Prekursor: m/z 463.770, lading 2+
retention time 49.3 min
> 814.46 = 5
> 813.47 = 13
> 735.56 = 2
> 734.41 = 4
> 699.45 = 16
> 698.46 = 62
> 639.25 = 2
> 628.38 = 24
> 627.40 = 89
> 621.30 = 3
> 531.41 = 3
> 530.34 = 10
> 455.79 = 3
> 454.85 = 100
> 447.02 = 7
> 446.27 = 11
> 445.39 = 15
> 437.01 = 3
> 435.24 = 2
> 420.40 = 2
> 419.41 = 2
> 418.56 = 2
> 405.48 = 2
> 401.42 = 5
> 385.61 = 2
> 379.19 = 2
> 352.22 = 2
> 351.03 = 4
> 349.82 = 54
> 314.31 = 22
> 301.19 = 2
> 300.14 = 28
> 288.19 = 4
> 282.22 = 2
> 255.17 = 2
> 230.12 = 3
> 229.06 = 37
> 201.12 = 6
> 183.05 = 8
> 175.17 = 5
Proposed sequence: AN(deam)LPEIIR [very strong, 99%]
Modified residues: deamidation on N2
Formula: C41H71N11O13
Calculated mass: 925.5233 Da
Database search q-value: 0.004
Source protein: Alpha-amylase/alpha-mannosidase (GRAN_1832, A0A4Q0T6B5)
Residues the ladder does not order: A1-L3
Peaks accounted for:
175.17,y1
282.22,b3-18
288.19,y2
300.14,b3
314.31,y5^2+
379.19,b4-18
401.42,y3
454.85,precursor-18^2+
530.34,y4
531.41,y4 M+1
621.30,b6-18
627.40,y5
628.38,y5 M+1
639.25,b6
734.41,b7-18
735.56,b7-18 M+1

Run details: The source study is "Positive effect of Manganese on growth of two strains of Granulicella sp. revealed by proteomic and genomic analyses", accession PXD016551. Taxon: Granulicella sp. Cells bead-beaten in TE buffer, cytosolic proteins separated by SDS-PAGE, lanes cut into 10 slices, in-gel trypsin digestion; EASY-nLC II 76 min gradient, LTQ Orbitrap Velos, data-dependent top-20 CID, positive mode. Conditions of this sample: strain: WH15; genome: CP042596; material: cells (cytosolic protein extract); time: day 4 of growth; medium: PSYL5 medium. The protease used was trypsin. Run on LTQ Orbitrap Velos, fragmented with CID. MS2 resolution: low (0.5 m/z tolerance).